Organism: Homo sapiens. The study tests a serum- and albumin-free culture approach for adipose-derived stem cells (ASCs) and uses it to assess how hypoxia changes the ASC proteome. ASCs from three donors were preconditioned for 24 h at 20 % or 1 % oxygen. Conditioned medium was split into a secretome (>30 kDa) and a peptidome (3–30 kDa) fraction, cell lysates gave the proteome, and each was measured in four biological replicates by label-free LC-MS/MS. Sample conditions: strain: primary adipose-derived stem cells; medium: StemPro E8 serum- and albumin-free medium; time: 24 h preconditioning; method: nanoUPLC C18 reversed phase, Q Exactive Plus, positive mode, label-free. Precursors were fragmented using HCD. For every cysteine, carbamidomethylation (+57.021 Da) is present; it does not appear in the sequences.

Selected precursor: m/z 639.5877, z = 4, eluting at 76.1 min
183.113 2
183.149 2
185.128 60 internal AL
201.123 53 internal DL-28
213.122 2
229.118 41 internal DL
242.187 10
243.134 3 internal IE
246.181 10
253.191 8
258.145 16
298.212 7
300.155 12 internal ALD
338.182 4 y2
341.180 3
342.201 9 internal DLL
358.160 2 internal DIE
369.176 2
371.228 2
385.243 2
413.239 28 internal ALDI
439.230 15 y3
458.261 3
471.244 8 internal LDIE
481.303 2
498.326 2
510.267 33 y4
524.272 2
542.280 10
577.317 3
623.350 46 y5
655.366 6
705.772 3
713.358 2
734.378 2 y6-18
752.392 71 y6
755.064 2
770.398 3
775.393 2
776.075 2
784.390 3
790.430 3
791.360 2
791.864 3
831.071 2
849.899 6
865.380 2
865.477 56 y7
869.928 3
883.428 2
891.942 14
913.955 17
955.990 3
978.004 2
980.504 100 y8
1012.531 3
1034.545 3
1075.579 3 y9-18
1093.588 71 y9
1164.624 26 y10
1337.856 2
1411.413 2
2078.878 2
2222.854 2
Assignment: REYQDLLNVKMALDIEIATYR selected as M+1
Match probability: 0.80
Could also be: REYQDLLN(+0.98)VKMALDIEIATYR 0.05
Either deamidation, or the instrument picked a heavier isotope.
Protein: Vimentin (VIM, P08670); Position in protein: 381-401; Taxon: Homo sapiens; Measured neutral mass: 2554.322 Da (M+1 peak)